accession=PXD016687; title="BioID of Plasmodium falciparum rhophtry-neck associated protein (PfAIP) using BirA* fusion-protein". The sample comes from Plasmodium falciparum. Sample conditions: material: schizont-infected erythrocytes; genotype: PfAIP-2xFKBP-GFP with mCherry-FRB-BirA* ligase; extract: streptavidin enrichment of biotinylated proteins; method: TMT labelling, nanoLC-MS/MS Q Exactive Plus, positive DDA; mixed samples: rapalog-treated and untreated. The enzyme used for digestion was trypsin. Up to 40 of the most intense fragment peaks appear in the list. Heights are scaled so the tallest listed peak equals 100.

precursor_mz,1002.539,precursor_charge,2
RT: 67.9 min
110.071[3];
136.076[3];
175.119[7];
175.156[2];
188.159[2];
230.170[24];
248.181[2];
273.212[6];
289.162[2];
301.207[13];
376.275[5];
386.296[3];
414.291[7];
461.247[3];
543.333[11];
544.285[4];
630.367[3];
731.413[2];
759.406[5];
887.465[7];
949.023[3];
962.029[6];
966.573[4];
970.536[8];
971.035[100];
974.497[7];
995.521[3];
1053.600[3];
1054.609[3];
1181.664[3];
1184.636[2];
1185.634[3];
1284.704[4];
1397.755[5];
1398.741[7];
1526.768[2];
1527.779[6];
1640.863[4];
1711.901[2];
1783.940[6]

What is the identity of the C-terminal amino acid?
Residue: arginine (R).

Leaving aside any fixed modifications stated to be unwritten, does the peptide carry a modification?
Yes, specifically a TMT 6/10/11-plex tag on the N-terminus and oxidation on M12.

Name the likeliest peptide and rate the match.
(tmt)-ALESEQSPIVIM(ox)ATNR
Probability correct: 99%

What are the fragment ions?
- y1, 175.119
- y2, 289.162
- y4, 461.247
- b1, 301.207
- b2, 414.291
- b3, 543.333
- b4, 630.367
- b5, 759.406
- b6, 887.465
- b7, 974.497
- b9, 1184.636
- y5-CH4SO, 544.285
- y9-CH4SO, 966.573
- y10-CH4SO, 1053.600
- y11-CH4SO, 1181.664
- a1, 273.212
- a2, 386.296
- a5, 731.413
- parent-CH4SO^2, 970.536
- tag ion, 230.170
- y10-CH4SO iso1, 1054.609
- b9 iso1, 1185.634

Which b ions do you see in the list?
b1, b2, b3, b4, b5, b6, b7 and b9.

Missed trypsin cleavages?
None present.